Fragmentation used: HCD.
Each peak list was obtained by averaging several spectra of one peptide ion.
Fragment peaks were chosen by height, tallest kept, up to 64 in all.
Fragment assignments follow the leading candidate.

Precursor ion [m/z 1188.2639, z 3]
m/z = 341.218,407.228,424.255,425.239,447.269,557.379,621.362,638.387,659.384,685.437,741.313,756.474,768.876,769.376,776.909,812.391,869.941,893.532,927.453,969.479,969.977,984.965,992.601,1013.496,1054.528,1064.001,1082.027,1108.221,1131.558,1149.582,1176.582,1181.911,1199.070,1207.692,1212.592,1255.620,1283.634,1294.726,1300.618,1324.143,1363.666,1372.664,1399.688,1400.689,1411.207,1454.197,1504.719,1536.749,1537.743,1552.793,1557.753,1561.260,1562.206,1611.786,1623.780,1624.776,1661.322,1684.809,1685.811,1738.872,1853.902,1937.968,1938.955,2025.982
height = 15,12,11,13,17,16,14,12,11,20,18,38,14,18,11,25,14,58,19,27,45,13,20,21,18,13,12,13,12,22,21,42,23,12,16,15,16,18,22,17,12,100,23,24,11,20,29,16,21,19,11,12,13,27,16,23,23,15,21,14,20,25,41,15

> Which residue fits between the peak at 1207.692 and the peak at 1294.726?
gap=87.034; residue=serine (S); residue mass=87.032

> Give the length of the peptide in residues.
A total of 33 residues.

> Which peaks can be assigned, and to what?
y5 557.379
y6 +Q 685.437
y7 +A 756.474
y8 +H 893.532
y8++ 447.269
y9 +V 992.601
y11 +SQ 1207.692
y12 +S 1294.726
y14 +EE 1552.793
y14++ 776.909
y16 +AD 1738.872
y16++ 869.941
y17 +D 1853.902
y17++ 927.453
y18++ +N[Deamidated] 984.965
y20++ +GT 1064.001
y23++ +GNV 1199.070
y24++ +I 1255.620
y25++ +H 1324.143
y26++ +P 1372.664
y27++ +Y 1454.197
y28++ +T 1504.719
y29++ +L 1561.260
y30++ +T 1611.786
y31++ +V 1661.322
b3 +QIV 341.218
y26-H2O++ 1363.666
b4-H2O 424.255
b4-NH3 425.239
b6-H2O 638.387

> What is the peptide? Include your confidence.
1. QIVTLTYPHIGNVGTN[Deamidated]DADEESSQVHAQGLVIR - very likely

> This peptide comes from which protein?
Carbamoyl phosphate synthase small chain (carA, P0A6F1), residues 51 to 83.

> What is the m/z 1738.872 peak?
The signal at m/z 1738.872 is annotated y16: the last 16 residues (ADEESSQVHAQGLVIR), charge 1+.

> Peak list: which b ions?
b3.

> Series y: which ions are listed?
y5, y6, y7, y8, y9, y11, y12, y14, y16, y17, y18, y20, y23, y24, y25, y26, y27, y28, y29, y30 and y31.